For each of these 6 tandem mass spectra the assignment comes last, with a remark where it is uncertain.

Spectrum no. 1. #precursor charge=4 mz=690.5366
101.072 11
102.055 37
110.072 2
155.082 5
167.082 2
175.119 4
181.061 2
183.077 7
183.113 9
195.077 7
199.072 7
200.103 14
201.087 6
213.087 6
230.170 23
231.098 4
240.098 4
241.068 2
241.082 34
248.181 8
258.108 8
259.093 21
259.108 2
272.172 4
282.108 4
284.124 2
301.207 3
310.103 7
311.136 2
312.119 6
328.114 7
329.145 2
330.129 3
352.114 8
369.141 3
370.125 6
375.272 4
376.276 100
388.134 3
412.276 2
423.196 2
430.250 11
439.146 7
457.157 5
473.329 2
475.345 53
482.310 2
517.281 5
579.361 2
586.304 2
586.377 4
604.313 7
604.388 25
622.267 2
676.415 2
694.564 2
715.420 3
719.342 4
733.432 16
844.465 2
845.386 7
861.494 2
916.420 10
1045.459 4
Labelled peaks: 376.28 is y1, 475.35 is y2, 604.39 is y3, 733.43 is y4, 861.49 is y5, 301.21 is b1, 430.25 is b2, 517.28 is b3, 604.31 is b4, 719.34 is b5, 586.38 is y3-H2O, 715.42 is y4-H2O, 844.47 is y5-NH3, 586.30 is b4-H2O, 845.39 is b7-H3PO4, 916.42 is b8-H3PO4, 1045.46 is b9-H3PO4, 183.08 is internal AE-H2O, 200.10 is internal AQ, 201.09 is internal AE, 231.10 is internal EE-CO, 240.10 is internal QE-H2O, 241.08 is internal EE-H2O, 258.11 is internal QE, 259.09 is internal EE, 311.14 is internal EAQ-H2O, 312.12 is internal EEA-H2O, 329.15 is internal EAQ, 330.13 is internal EEA, 370.13 is internal EEE-H2O, 388.13 is internal EEE, 101.07 is immonium Q, 102.06 is immonium E, 230.17 is tag ion, 259.11 is internal QE isotope
Match: (+229.16)-AESSDS(+79.97)GAES(+79.97)EEEEAQEEVK(+229.16) with an M+1 precursor
Reliability: 98%
Could also be: nothing close
Cleavages seen: 10 of 19
Organism: Homo sapiens
Observed mass: 2758.117 Da (M+1 peak)

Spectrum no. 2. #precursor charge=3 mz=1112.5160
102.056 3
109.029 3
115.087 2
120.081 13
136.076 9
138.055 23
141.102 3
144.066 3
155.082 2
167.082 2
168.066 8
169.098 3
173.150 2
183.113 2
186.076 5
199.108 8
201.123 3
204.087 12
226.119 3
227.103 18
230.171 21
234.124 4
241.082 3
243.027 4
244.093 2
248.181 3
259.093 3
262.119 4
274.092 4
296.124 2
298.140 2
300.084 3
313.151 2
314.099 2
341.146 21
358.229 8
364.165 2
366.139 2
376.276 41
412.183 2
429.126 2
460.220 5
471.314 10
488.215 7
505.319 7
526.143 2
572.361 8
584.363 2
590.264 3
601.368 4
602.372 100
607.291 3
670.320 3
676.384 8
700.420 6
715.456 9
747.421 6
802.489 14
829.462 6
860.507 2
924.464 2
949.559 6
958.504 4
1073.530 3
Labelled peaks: 376.28 is y1, 505.32 is y2, 602.37 is y3, 715.46 is y4, 802.49 is y5, 949.56 is y6, 358.23 is b1, 471.31 is b2, 572.36 is b3, 700.42 is b4, 829.46 is b5, 958.50 is b6, 1073.53 is b7, 584.36 is y3-H2O, 924.46 is y14-NH3++, 141.10 is internal AP-CO, 169.10 is internal AP, 183.11 is internal SL-H2O, 199.11 is internal PE-CO, 201.12 is internal SL, 227.10 is internal PE, 234.12 is internal NF-CO, 241.08 is internal EE-H2O, 244.09 is internal EN, 259.09 is internal EE, 262.12 is internal NF, 298.14 is internal APE, 341.15 is internal PEN, 412.18 is internal APEN, 488.22 is internal PENF, 102.06 is immonium E, 120.08 is immonium F, 230.17 is tag ion
Match: (+229.16)-QITQEEDDS(+79.97)DEEVAPENFFSLPEK(+229.16) with an M+1 precursor
Reliability: 98%
Could also be: nothing close
Cleavages seen: 13 of 23
Organism: Homo sapiens
Observed mass: 3334.526 Da (M+1 peak)

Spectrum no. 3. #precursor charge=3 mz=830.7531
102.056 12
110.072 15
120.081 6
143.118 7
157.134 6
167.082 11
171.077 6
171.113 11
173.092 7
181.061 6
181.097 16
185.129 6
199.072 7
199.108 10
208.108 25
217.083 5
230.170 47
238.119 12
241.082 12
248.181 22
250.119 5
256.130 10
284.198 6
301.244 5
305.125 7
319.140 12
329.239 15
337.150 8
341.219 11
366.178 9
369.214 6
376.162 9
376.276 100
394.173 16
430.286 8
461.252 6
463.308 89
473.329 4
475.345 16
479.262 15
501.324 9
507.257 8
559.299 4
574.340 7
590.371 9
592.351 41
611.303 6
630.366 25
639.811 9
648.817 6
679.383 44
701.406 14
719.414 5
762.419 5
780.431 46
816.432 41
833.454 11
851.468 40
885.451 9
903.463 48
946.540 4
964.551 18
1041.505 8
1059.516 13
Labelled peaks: nothing assigned
Match: unknown
Observed mass: 2489.237 Da

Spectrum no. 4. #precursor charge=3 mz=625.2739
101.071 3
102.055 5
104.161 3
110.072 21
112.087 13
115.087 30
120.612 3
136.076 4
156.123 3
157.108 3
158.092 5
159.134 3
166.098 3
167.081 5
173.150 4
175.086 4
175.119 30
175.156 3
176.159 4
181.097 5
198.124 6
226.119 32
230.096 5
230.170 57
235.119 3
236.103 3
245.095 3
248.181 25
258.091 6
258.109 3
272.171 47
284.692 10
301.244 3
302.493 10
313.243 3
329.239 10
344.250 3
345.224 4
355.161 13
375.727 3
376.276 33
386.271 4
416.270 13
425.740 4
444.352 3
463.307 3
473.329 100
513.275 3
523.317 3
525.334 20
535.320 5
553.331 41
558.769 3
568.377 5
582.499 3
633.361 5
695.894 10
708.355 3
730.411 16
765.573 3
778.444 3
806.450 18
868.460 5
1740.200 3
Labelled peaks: 376.28 is y1, 473.33 is y2, 633.36 is y3, 730.41 is y4, 386.27 is b1, 568.38 is b3-H3PO4, 284.69 is b3-H3PO4++, 112.09 is immonium R-NH3, 230.17 is tag ion
Match: (+229.16)-RS(+79.97)LSGS(+79.97)S(+79.97)PC(+57.02)PK(+229.16)
Reliability: 50%
Could also be: (+229.16)-RS(+79.97)LS(+79.97)GSS(+79.97)PC(+57.02)PK(+229.16), probability 30%; (+229.16)-RS(+79.97)LS(+79.97)GS(+79.97)SPC(+57.02)PK(+229.16), probability 10%; (+229.16)-RSLS(+79.97)GS(+79.97)S(+79.97)PC(+57.02)PK(+229.16), probability 5%
Organism: Homo sapiens
Observed mass: 1872.800 Da

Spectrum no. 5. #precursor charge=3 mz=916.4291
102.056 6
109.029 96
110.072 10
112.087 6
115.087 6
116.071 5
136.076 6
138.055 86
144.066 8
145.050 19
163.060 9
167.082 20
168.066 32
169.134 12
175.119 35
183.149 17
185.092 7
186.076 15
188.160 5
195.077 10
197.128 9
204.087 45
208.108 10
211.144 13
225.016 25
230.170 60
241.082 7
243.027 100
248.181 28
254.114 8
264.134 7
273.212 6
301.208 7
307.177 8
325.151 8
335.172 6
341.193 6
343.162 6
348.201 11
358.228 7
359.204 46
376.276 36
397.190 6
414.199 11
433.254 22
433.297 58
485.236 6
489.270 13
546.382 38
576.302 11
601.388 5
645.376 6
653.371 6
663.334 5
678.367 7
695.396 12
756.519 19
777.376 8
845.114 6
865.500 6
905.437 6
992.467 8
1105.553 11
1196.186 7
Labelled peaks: nothing assigned
Match: not identified
Observed mass: 2746.265 Da

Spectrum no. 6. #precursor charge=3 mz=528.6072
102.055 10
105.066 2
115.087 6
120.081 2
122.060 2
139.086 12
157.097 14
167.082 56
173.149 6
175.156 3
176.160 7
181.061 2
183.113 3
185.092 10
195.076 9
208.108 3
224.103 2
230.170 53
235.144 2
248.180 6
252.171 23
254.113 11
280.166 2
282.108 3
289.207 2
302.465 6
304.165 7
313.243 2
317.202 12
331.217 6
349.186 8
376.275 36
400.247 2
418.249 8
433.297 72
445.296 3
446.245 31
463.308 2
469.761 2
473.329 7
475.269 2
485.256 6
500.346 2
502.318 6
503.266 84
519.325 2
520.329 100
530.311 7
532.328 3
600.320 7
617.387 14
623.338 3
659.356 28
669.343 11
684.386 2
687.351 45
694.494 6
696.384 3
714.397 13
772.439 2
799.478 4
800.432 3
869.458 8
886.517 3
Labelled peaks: 376.28 is y1, 433.30 is y2, 520.33 is y3, 617.39 is y4, 317.20 is b1, 446.25 is b2, 503.27 is b3, 600.32 is b4, 687.35 is b5, 800.43 is b6, 502.32 is y3-H2O, 400.25 is y6-H3PO4++, 886.52 is y7-H3PO4, 485.26 is b3-H2O, 669.34 is b5-H2O, 869.46 is b7-H3PO4, 289.21 is a1, 418.25 is a2, 475.27 is a3, 659.36 is a5, 772.44 is a6, 157.10 is internal PS-CO, 167.08 is internal PS-H2O, 185.09 is internal PS, 102.06 is immonium E, 230.17 is tag ion
Match: (+229.16)-SEGPSLS(+79.97)PSGK(+229.16)
Reliability: 99%
Could also be: nothing close
Cleavages seen: 10 of 10
Organism: Homo sapiens
Observed mass: 1582.800 Da

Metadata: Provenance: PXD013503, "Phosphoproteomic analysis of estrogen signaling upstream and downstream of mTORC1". Material from Homo sapiens was analysed. The data come from Q Exactive.